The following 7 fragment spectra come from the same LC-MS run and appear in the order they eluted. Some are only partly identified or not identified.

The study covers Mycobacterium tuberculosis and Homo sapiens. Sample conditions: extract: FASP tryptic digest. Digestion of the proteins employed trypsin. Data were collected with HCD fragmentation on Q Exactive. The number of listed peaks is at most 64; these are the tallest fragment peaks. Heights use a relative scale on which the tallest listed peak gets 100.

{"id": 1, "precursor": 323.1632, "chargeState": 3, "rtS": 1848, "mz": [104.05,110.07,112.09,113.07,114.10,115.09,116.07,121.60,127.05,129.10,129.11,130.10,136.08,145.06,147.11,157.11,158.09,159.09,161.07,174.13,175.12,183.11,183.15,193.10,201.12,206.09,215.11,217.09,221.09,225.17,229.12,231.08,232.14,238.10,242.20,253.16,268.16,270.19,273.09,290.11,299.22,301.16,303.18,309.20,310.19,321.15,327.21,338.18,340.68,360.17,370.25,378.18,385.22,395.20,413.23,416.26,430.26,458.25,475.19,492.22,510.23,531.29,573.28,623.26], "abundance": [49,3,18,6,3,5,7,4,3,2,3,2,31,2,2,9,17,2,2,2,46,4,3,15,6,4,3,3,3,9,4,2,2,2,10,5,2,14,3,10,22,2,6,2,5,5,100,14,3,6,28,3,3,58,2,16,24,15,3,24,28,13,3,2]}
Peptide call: RLGMDGYR - 99%
Intensity explained: 74% | Precursor neutral mass: 966.468 Da
What each peak is: y1 at 175.12 | y2 at 338.18 | y3 at 395.20 | y4 at 510.23 | b2 at 270.19 | b3 at 327.21 | b4 at 458.25 | b5 at 573.28 | y1-H2O at 157.11 | y1-NH3 at 158.09 | y2-NH3 at 321.15 | y3-NH3 at 378.18 | y4-H2O at 492.22 | y5-H2O at 623.26 | b2-NH3 at 253.16 | b3-H2O at 309.20 | b3-NH3 at 310.19 | a1 at 129.11 | a2 at 242.20 | a3 at 299.22 | a4 at 430.26 | internal GY-CO at 193.10 | internal GY at 221.09 | M immonium at 104.05 | R-NH3 immonium at 112.09 | Y immonium at 136.08

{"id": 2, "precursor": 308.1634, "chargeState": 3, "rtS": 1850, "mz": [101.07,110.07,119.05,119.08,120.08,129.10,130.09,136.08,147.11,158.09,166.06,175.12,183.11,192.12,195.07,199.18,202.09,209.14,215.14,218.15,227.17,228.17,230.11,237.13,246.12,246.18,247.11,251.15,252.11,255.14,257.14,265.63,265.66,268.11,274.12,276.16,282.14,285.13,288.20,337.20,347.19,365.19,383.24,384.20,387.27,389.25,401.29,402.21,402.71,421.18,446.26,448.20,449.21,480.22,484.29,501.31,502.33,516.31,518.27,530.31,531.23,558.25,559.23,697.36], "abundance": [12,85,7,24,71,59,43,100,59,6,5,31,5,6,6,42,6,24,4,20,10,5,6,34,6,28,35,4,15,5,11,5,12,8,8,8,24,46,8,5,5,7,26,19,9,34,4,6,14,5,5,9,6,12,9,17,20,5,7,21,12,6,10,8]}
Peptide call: TQYFHVK - 99%
Intensity explained: 59% | Precursor neutral mass: 921.468 Da
What each peak is: y1 at 147.11 | y2 at 246.18 | y3 at 383.24 | y3++ at 192.12 | y4 at 530.31 | y4++ at 265.66 | y5++ at 347.19 | b2 at 230.11 | y1-H2O at 129.10 | y1-NH3 at 130.09 | y2-H2O at 228.17 | y6-NH3++ at 402.71 | internal HV-CO at 209.14 | internal HV at 237.13 | internal FH-CO at 257.14 | internal FH at 285.13 | internal FHV at 384.20 | internal YFH at 448.20 | Q immonium at 101.07 | H immonium at 110.07 | F immonium at 120.08 | Y immonium at 136.08

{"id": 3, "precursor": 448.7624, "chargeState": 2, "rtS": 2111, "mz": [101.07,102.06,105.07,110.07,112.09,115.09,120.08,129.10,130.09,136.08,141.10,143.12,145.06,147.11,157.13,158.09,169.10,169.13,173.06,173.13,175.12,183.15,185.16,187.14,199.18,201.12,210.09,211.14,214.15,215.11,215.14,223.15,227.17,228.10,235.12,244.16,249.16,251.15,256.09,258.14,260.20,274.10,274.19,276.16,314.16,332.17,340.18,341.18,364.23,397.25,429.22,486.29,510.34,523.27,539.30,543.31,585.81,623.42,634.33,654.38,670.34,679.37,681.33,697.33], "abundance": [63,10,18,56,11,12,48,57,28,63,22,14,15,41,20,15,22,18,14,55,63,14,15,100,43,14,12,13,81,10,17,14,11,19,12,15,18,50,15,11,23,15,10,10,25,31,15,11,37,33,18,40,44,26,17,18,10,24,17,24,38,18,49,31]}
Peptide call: DGTIIHLK - 90%
Intensity explained: 21% | Precursor neutral mass: 895.510 Da
What each peak is: y1 at 147.11 | y2 at 260.20 | y3 at 397.25 | y4 at 510.34 | y5 at 623.42 | b2 at 173.06 | b3 at 274.10 | y1-H2O at 129.10 | y1-NH3 at 130.09 | b3-H2O at 256.09 | a2 at 145.06 | H immonium at 110.07

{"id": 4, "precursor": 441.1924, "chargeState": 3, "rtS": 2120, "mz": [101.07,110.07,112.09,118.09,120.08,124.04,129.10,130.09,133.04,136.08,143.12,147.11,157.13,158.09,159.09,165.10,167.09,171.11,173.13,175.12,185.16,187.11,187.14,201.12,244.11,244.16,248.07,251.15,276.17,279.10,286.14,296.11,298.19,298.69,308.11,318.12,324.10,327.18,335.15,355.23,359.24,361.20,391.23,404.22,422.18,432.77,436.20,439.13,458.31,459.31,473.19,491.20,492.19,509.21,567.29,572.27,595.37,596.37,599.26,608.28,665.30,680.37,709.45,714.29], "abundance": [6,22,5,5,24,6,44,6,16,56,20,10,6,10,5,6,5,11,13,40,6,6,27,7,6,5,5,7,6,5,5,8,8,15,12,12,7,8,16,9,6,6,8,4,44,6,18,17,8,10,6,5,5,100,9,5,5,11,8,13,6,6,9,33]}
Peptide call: KFC[+57.0215]YDVSSC[+57.0215]R - 99%
Intensity explained: 56% | Precursor neutral mass: 1320.555 Da
What each peak is: y1 at 175.12 | y2 at 335.15 | y3 at 422.18 | y4 at 509.21 | y5 at 608.28 | b2 at 276.17 | b3 at 436.20 | b4 at 599.26 | b5 at 714.29 | y1-NH3 at 158.09 | y2-NH3 at 318.12 | y4-H2O at 491.20 | y4-NH3 at 492.19 | internal VS at 187.11 | internal SC[+57.0215] at 248.07 | internal YD at 279.10 | internal C[+57.0215]Y-CO at 296.11 | internal FC[+57.0215] at 308.11 | internal C[+57.0215]Y at 324.10 | internal C[+57.0215]YD at 439.13 | R-NH3 immonium at 112.09 | F immonium at 120.08 | C(cam) immonium at 133.04 | Y immonium at 136.08

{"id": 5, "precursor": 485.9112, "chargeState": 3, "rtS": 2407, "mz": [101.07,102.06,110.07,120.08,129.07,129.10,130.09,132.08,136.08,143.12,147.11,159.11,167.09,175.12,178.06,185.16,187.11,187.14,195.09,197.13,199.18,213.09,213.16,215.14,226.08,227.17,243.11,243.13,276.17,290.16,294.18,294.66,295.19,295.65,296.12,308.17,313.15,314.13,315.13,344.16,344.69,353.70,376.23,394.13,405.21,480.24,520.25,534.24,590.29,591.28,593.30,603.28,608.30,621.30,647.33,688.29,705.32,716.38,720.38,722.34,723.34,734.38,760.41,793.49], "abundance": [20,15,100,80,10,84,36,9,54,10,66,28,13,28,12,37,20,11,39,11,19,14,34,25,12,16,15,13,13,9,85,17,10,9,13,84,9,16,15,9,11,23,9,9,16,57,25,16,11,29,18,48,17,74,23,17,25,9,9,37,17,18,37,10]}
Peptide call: LGHPDTLNQGEFK - 99%
Intensity explained: 69% | Precursor neutral mass: 1454.712 Da
What each peak is: y1 at 147.11 | y2 at 294.18 | y4 at 480.24 | y5 at 608.30 | y6 at 722.34 | b3 at 308.17 | b5 at 520.25 | b6 at 621.30 | b7 at 734.38 | y1-H2O at 129.10 | y1-NH3 at 130.09 | y2-H2O at 276.17 | y3-H2O at 405.21 | y5-H2O at 590.29 | y5-NH3 at 591.28 | y5-H2O++ at 295.65 | y6-NH3 at 705.32 | b3-H2O at 290.16 | b6-H2O at 603.28 | a2 at 143.12 | a6 at 593.30 | internal GH-CO at 167.09 | internal TL-CO at 187.14 | internal GH at 195.09 | internal TL-H2O at 197.13 | internal PD at 213.09 | internal TL at 215.14 | internal NQ at 243.11 | internal PDT-H2O at 296.12 | internal PDT at 314.13 | internal QGE at 315.13 | Q immonium at 101.07 | E immonium at 102.06 | H immonium at 110.07 | F immonium at 120.08

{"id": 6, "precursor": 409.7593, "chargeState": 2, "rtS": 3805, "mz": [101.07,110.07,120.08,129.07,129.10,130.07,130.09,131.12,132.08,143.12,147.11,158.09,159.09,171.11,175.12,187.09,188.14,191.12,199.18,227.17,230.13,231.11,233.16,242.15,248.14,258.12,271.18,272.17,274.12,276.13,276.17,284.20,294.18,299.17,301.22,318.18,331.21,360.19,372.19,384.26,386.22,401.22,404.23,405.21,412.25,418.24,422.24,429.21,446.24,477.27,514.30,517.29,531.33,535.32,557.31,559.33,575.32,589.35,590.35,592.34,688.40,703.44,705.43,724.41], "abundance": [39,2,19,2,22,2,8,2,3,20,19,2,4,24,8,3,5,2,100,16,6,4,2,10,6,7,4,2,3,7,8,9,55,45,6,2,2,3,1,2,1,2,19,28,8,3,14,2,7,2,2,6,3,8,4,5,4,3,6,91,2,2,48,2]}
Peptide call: ILGLQFK - 99%
Intensity explained: 84% | Precursor neutral mass: 817.504 Da
What each peak is: y1 at 147.11 | y2 at 294.18 | y3 at 422.24 | y4 at 535.32 | y5 at 592.34 | y6 at 705.43 | b2 at 227.17 | b3 at 284.20 | y1-H2O at 129.10 | y1-NH3 at 130.09 | y2-H2O at 276.17 | y3-H2O at 404.23 | y3-NH3 at 405.21 | y5-NH3 at 575.32 | y6-NH3 at 688.40 | a2 at 199.18 | internal LG-CO at 143.12 | internal LG at 171.11 | internal LQ at 242.15 | internal QF-CO at 248.14 | internal QF at 276.13 | internal GLQ at 299.17 | internal LGLQ at 412.25 | internal GLQF at 446.24 | Q immonium at 101.07 | F immonium at 120.08

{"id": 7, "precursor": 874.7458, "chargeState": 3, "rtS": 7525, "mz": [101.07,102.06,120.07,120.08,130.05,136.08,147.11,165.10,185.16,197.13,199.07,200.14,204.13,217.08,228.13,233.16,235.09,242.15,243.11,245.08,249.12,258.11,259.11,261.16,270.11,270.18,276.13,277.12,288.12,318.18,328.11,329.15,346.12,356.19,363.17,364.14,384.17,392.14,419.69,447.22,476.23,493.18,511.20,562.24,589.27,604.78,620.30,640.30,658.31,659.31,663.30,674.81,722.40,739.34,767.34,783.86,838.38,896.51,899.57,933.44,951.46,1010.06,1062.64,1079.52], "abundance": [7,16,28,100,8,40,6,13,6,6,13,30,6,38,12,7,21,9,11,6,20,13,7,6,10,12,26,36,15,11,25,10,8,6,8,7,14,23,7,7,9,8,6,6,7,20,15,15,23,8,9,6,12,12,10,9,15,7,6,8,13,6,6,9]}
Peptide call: no peptide assigned
Precursor neutral mass: 2621.216 Da